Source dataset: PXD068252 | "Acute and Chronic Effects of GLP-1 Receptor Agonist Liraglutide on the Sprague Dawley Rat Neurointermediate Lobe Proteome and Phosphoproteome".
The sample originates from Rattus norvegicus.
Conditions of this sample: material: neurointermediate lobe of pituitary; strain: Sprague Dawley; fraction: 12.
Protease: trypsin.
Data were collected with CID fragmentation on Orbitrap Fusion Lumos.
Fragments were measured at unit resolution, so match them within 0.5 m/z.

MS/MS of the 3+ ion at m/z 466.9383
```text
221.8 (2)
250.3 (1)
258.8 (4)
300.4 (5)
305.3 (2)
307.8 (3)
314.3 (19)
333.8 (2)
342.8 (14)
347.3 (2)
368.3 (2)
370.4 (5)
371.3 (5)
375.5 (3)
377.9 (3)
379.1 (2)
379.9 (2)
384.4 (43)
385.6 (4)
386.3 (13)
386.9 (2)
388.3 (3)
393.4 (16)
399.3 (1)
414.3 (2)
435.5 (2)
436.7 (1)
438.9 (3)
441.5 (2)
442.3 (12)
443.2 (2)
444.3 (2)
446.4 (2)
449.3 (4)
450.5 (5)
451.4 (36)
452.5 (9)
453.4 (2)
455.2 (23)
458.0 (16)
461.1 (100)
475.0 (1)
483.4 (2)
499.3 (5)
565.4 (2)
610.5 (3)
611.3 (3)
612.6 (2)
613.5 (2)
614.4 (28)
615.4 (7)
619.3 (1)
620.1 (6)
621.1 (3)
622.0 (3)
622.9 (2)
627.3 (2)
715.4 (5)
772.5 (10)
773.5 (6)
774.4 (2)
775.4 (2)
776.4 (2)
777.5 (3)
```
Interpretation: (tmtpro)-HGQGTYK(tmtpro) (almost certain)
Chemical formula: C50[13C]14H101N13[15N]4O17
Error: +1.3 ppm
Protein: Radial spoke head 1 homolog (Rsph1, A0A9K3Y812)
Position in protein: 54-60
Measured neutral mass: 1397.793 Da
Residues whose order the peaks leave open: none
Peak assignments: 314.3 b3(2+), 342.8 b4(2+), 384.4 b5-H2O(2+), 386.9 y4(2+), 393.4 b5(2+), 442.3 b1, 443.2 b1 isotope, 451.4 y1, 452.5 y1 isotope, 461.1 precursor-H2O(3+), 499.3 b2, 614.4 y2, 615.4 y2 isotope, 715.4 y3, 772.5 y4, 773.5 y4 isotope